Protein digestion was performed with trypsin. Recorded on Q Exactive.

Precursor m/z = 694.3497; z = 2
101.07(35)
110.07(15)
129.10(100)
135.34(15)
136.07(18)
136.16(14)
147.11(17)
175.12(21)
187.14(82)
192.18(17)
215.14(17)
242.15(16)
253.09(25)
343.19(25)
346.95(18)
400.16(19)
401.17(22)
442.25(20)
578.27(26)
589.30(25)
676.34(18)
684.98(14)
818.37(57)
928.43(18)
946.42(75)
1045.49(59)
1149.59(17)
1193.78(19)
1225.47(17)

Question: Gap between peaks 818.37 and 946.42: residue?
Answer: Taking the difference yields 128.05, in agreement with glutamine (Q), residue mass 128.06.

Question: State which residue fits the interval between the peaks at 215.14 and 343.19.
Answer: The difference is 128.05, which corresponds to glutamine (Q), residue mass 128.06.

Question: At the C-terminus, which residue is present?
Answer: Arginine, symbol R.

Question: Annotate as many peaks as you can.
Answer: 175.12: y1, 589.30: y5, 818.37: y7, 946.42: y8, 1045.49: y9, 215.14: b2, 343.19: b3, 928.43: y8-18, 578.27: y10-18(2+), 187.14: a2, 101.07: imm Q

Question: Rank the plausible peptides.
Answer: TLQVQNDQASQR
Confidence in the match: very strong, 99%

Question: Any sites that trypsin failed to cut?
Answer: None.

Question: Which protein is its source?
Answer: Tropomyosin (Q25457), residues 206 to 217 (other genes whose proteins hold it: 1).

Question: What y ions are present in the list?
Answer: y1, y5, y7, y8 and y9.

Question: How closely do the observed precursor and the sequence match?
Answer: The mass error is -0.2 ppm, as the calculated m/z is 694.3499.